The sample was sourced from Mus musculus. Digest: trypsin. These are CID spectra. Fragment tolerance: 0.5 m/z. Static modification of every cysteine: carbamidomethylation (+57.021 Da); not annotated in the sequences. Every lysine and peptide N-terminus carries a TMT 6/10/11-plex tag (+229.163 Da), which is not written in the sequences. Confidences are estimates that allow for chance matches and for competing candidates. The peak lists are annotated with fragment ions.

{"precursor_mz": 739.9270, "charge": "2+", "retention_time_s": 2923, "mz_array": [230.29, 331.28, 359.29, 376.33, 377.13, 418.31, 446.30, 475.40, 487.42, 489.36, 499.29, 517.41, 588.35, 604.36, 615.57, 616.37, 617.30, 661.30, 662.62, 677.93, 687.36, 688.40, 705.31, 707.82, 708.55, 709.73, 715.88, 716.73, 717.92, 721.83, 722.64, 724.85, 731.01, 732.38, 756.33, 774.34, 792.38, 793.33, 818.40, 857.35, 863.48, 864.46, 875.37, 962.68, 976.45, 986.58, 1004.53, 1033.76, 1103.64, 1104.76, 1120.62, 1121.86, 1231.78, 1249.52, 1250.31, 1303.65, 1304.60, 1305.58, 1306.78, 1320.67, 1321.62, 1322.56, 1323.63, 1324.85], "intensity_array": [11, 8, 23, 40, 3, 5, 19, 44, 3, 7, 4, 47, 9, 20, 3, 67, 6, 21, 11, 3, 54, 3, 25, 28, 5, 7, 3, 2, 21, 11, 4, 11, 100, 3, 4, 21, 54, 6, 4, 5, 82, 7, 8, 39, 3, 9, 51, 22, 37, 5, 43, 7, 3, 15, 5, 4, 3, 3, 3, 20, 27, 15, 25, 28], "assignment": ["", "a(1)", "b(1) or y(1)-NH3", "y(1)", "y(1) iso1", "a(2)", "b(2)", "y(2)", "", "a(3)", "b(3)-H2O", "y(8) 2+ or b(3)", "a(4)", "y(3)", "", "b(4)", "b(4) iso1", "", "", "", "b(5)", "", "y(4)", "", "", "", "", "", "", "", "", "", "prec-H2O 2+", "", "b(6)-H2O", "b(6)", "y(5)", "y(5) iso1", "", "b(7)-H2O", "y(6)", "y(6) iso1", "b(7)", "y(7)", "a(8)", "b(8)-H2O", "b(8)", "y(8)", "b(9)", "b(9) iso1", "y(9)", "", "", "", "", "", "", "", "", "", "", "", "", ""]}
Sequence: ESAVASTEVK
Match confidence: near certain, 99%
Mods: only the fixed ones; Calculated monoisotopic mass: 1477.8394 Da; Precursor mass error: +0.1 ppm; Cleavages seen: 9 of 9; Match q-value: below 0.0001; From protein: Histone deacetylase 4 (Hdac4, Q6NZM9); Protein's organism: Mus musculus